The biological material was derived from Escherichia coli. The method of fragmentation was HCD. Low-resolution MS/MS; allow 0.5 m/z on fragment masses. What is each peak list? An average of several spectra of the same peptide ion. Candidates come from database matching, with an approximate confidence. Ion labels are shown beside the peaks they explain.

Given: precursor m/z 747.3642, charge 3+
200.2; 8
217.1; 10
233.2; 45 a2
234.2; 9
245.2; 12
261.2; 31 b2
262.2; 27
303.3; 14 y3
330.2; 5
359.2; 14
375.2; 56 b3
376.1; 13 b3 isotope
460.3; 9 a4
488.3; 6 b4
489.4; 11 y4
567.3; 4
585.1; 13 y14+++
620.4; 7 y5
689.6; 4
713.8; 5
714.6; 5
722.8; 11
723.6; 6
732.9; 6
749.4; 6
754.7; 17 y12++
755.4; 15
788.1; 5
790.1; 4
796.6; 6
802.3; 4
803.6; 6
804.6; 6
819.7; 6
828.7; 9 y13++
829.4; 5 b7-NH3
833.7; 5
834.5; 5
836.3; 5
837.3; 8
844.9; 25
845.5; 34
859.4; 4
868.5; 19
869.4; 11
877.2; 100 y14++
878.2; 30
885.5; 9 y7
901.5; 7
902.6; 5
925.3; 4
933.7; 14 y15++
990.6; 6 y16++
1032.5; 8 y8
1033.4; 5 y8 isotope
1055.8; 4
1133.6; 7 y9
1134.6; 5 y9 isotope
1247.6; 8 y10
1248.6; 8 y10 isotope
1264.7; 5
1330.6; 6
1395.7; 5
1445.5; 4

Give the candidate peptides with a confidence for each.
LFNLPFNM[+15.9949]NTFHQMWGVK (0.99)

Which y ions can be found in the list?
y3, y4, y5, y7, y8, y9, y10, y12, y13, y14, y15 and y16.

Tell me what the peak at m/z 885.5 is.
Ion y7 is the peak at m/z 885.5: the last 7 residues (HQMWGVK), charge 1+.

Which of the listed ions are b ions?
b2, b3 and b4.

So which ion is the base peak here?
m/z 877.2 is assigned as y14++, that is, the last 14 residues (PFNMNTFHQMWGVK), charge 2+.